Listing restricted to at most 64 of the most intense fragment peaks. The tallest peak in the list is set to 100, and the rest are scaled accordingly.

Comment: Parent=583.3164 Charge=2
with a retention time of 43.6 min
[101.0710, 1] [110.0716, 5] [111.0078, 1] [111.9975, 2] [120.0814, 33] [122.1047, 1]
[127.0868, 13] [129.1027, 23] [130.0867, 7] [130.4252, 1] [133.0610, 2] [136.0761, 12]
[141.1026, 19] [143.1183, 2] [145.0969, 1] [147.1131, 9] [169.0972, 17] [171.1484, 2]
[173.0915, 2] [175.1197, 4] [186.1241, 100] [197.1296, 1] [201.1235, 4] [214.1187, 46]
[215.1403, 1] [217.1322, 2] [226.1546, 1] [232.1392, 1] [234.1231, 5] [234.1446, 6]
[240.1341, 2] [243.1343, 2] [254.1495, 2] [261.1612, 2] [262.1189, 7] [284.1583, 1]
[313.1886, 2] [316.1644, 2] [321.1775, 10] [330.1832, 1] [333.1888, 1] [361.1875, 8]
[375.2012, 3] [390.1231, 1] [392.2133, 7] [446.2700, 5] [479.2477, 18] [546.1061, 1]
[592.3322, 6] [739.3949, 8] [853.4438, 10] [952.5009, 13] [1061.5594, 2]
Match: NVVNFLSASSK
Conf.: very strong, 99%
Modifications: none; Formula: C51H84N14O17; Mass error: +3.7 ppm; Share of listed intensity explained: 74%; Bond coverage: 9 of 10; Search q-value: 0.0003; Observed mass: 1164.618 Da
Labelled peaks:
- 186.1241: a2
- 214.1187: b2
- 120.0814: imm. F
- 129.1027: y1-18
- 479.2477: y5
- 952.5009: y9
- 321.1775: y3
- 853.4438: y8
- 147.1131: y1
- 739.3949: y7
- 361.1875: VNF internal
- 392.2133: y4
- 262.1189: NF internal
- 130.0867: y1-17
- 592.3322: y6
- 234.1446: y2
- 234.1231: NF-28 internal
- 201.1235: LS internal
- 375.2012: NFL internal
- 313.1886: b3
- 261.1612: FL internal

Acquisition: Experimental condition: organism: Treponema pedis; material: cell pellet. Peptides were generated by digestion with trypsin. The spectra were recorded on Q Exactive.